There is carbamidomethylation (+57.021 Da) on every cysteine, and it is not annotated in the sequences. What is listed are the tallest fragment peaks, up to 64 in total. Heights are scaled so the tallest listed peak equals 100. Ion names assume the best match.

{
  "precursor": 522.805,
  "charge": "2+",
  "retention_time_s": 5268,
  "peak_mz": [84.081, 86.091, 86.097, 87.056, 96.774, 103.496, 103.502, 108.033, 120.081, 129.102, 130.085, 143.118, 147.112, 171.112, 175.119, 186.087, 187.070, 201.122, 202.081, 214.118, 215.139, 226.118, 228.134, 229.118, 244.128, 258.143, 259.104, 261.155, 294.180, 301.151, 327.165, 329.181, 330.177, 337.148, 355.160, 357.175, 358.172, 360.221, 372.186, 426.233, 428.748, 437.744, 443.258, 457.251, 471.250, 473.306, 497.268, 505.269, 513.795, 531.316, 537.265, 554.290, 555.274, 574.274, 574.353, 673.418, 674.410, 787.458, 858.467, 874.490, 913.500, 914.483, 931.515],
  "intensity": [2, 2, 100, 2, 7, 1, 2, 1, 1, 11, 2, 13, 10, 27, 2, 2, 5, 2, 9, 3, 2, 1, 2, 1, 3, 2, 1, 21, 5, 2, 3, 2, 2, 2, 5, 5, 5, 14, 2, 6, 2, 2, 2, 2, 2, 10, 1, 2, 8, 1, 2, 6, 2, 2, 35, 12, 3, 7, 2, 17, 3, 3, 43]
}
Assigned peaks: 147.112: y1 +K, 261.155: y2 +N, 360.221: y3 +V, 473.306: y4 +I, 574.353: y5 +T, 673.418: y6 +V, 787.458: y7 +N, 874.490: y8 +S, 437.744: y8 2+, 931.515: y9 +G, 171.112: b2 +IG, 258.143: b3 +S, 372.186: b4 +N, 471.250: b5 +V, 129.102: y1-H2O, 130.085: y1-NH3, 244.128: y2-NH3, 428.748: y8-H2O 2+, 913.500: y9-H2O, 914.483: y9-NH3, 457.251: y9-H2O 2+, 355.160: b4-NH3, 554.290: b6-H2O, 555.274: b6-NH3, 143.118: a2, 443.258: a5, 513.795: prec-H2O 2+, 201.122: int VT, 202.081: int SN, 214.118: int NV, 215.139: int TI, 259.104: int GSN, 301.151: int SNV, 358.172: int GSNV, 84.081: K-NH3 immonium, 86.097: L/I immonium, 87.056: N immonium
ID: IGSNVTIVNK (almost certain, 99%)
Mods: none
Chemical formula: C45H81N13O15
Theoretical neutral mass: 1043.5975 Da
Explained intensity: 86%
Measured neutral mass: 1043.595 Da

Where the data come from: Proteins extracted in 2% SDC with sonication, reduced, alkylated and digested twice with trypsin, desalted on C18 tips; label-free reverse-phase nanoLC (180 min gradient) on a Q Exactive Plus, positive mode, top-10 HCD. Sample conditions: organism: Synechococcus; treatment: cyanophage infection. Digestion of the proteins employed trypsin. Precursor fragmentation: HCD.